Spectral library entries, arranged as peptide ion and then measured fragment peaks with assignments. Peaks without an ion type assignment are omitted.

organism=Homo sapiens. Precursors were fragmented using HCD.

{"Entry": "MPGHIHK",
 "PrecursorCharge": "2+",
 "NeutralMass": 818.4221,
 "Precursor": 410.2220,
 "peaks": [[110.072,14,"Imm-H"],[129.103,27,"y1-H2O+"],[130.088,10,"y1-NH3+"],[147.114,20,"y1+"],[155.083,3,"int(PG)"],[195.089,6,"int(GH)"],[201.107,7,"a2+"],[229.102,3,"b2+"],[251.152,10,"int(HI)"],[266.163,22,"y2-H2O+"],[267.663,3,"y4++"],[284.174,27,"y2+"],[292.142,25,"int(PGH)"],[296.173,3,"y5++"],[308.174,9,"int(GHI)"],[344.701,100,"y6++"],[379.248,3,"y3-H2O+"],[395.189,2,"a4+"],[397.260,10,"y3+"],[401.217,6,"parent-H2O++"],[405.227,26,"int(PGHI)"],[423.185,2,"b4+"],[445.233,7,"int(GHIH)"],[508.271,2,"a5+"],[534.319,8,"y4+"],[536.271,8,"b5+"],[542.288,27,"int(PGHIH)"],[591.341,32,"y5+"],[673.323,3,"b6+"],[688.394,85,"y6+"]]}
Reliability: 99%

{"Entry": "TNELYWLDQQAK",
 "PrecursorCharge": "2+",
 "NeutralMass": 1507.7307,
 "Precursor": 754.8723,
 "peaks": [[101.071,77,"Imm-Q"],[102.056,21,"Imm-E"],[129.102,43,"y1-H2O+"],[130.086,25,"y1-NH3+"],[136.076,70,"Imm-Y"],[147.113,46,"y1+"],[159.092,28,"Imm-W"],[199.072,18,"b2-NH3+"],[201.123,31,"y2-NH3+"],[216.098,85,"b2+"],[327.131,16,"b3-H2O+"],[328.113,17,"b3-NH3+"],[345.140,100,"b3+"],[346.209,13,"y3+"],[357.177,13,"int(NEL)"],[441.199,14,"b4-NH3+"],[457.241,16,"y4-NH3+"],[458.222,21,"b4+"],[474.267,15,"y4+"],[589.295,37,"y5+"],[702.379,50,"y6+"],[888.458,78,"y7+"],[1051.522,76,"y8+"]]}
Reliability: 99%